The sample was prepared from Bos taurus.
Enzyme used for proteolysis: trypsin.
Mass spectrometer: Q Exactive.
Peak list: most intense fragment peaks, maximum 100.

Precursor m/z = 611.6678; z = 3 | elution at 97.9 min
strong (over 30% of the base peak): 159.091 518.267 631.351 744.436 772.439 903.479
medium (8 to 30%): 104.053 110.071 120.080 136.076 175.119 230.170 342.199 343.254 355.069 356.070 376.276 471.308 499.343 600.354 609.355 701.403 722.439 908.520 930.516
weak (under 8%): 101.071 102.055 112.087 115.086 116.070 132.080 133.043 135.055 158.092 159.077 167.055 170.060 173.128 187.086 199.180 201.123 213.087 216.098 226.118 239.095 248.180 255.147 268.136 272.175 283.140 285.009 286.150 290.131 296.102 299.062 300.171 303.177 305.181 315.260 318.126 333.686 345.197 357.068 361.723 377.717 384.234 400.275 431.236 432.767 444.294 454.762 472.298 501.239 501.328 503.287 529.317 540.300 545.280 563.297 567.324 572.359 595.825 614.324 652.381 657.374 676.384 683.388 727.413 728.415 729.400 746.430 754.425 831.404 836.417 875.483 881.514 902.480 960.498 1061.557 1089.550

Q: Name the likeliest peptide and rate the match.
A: (tmt)-LQETAMWLLSQQR
Reliability: firm

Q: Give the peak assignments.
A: 175.12 (y1 +R); 303.18 (y2 +Q); 431.24 (y3 +Q); 518.27 (y4 +S); 631.35 (y5 +L); 744.44 (y6 +L); 930.52 (y7 +W); 1061.56 (y8 +M); 343.25 (b1 +(tmt)-L); 471.31 (b2 +Q); 600.35 (b3 +E); 701.40 (b4 +T); 772.44 (b5 +A); 903.48 (b6 +M); 1089.55 (b7 +W); 158.09 (y1-NH3); 286.15 (y2-NH3); 501.24 (y4-NH3); 614.32 (y5-NH3); 727.41 (y6-NH3); 683.39 (b4-H2O); 754.43 (b5-H2O); 315.26 (a1); 572.36 (a3); 875.48 (a6); 173.13 (internal LS-CO); 201.12 (internal LS); 216.10 (internal SQ); 272.18 (internal WL-CO); 290.13 (internal MW-CO); 300.17 (internal WL); 318.13 (internal MW); 101.07 (Imm-Q); 102.06 (Imm-E); 104.05 (Imm-M); 112.09 (Imm-R-NH3); 159.09 (Imm-W); 230.17 (intact tag)